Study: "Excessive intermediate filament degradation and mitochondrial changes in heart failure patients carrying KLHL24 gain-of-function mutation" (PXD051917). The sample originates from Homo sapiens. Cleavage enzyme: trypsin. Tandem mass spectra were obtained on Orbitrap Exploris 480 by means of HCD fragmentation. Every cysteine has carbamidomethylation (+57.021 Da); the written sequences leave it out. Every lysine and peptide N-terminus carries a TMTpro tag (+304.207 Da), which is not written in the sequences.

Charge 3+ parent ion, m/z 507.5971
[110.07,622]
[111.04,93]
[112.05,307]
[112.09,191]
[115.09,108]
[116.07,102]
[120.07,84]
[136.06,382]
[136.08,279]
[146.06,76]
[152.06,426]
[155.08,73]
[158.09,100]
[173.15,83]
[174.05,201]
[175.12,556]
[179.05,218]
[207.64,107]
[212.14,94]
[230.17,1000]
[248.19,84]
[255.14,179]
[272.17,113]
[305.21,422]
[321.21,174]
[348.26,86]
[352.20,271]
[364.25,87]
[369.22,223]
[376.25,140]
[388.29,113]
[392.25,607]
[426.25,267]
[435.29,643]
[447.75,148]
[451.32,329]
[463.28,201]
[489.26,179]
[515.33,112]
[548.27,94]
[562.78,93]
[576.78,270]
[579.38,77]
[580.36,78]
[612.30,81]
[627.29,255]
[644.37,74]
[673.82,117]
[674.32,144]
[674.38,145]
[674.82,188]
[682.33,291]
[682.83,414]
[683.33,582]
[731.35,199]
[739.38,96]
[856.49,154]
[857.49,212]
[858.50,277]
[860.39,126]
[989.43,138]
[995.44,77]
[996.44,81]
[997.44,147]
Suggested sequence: AREESW(diox)GPPR
Confidence: highly likely
Modifications: dioxidation on W6; Theoretical neutral mass: 1519.7704 Da; Protein match: Eukaryotic translation initiation factor 3 subunit A (EIF3A, Q14152); Location: 1184-1193; Taxon: Homo sapiens; Neutral mass: 1519.769 Da; Residues whose order the peaks leave open: S5-W6
Labelled peaks:
| m/z | ion |
|---|---|
| 175.12 | y1 |
| 305.21 | whole tag |
| 352.20 | y3-NH3 |
| 576.78 | b7++ |
| 426.25 | y4 |
| 627.29 | y5-NH3 |
| 369.22 | y3 |
| 731.35 | y6 |
| 112.09 | imm. R-NH3 |
| 255.14 | y2-NH3 |
| 376.25 | b1 |
| 989.43 | y8 |
| 860.39 | y7 |
| 272.17 | y2 |
| 515.33 | b2-NH3 |
| 158.09 | y1-NH3 |
| 548.27 | b6++ |
| 348.26 | a1 |
| 644.37 | b3-NH3 |